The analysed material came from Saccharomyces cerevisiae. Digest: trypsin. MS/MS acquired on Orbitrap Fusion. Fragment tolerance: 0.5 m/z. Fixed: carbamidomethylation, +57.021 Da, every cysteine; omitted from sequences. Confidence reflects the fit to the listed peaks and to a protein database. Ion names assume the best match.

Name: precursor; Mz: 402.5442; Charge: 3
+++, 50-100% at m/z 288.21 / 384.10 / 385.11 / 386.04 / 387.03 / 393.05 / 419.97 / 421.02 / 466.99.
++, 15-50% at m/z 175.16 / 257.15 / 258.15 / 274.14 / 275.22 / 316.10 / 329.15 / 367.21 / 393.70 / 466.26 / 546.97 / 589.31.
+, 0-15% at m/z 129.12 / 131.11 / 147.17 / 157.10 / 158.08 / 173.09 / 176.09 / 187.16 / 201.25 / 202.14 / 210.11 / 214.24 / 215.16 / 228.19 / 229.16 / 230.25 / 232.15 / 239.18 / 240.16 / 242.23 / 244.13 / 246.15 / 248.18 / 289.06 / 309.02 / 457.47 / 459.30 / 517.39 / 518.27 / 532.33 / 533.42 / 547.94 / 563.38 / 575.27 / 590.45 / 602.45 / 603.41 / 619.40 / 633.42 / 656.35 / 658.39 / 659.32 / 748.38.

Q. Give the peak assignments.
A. y1 +K (147.17), y2 +Q (275.22), y5++ +LKD (316.10), y8++ +ATE (466.99), y9++ +C (546.97), b2 +LC (274.14), b5 +ATE (575.27), b8++ +LKD (466.26), y2-H2O (257.15), y2-NH3 (258.15), a2 (246.15), b5++ or y7+++ (288.21)

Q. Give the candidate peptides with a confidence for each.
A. LCATELKDQK
Probability: 0.99
Competing matches: none found